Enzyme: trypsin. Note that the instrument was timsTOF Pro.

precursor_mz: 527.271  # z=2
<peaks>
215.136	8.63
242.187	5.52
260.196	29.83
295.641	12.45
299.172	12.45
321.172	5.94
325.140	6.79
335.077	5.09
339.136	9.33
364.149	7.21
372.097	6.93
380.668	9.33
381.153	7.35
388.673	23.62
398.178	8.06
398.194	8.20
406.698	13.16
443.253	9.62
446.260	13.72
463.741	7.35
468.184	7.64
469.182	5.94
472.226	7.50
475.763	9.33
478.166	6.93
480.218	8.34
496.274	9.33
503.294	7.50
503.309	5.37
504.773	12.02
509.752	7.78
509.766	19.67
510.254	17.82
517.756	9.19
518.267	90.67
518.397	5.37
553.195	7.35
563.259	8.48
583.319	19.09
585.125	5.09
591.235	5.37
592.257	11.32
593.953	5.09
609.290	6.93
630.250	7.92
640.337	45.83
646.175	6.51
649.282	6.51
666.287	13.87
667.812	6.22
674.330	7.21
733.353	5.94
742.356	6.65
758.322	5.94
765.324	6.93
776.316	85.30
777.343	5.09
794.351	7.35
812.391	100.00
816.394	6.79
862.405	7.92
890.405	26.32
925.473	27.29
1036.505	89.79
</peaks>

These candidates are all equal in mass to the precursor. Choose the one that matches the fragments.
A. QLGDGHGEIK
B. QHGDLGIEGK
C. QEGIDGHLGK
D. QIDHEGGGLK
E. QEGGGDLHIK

It is A, QLGDGHGEIK. In terms of matched b and y ions, the counts are 9 for A, 2 for B, 1 for C, 5 for D and 3 for E.

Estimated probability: 99%
Identified fragments: y(2) at 260.196 | y(4) at 446.260 | y(5) at 583.319 | y(6) at 640.337 | y(8) at 812.391 | y(8)²⁺ at 406.698 | y(9) at 925.473 | b(3) at 299.172 | b(8) at 794.351 | y(2)-H2O at 242.187 | y(8)-NH3²⁺ at 398.178 | b(6)-H2O²⁺ at 295.641 | b(8)-H2O²⁺ at 388.673 | b(9)-NH3 at 890.405 | precursor-H2O²⁺ at 518.267 | internal GHGE at 381.153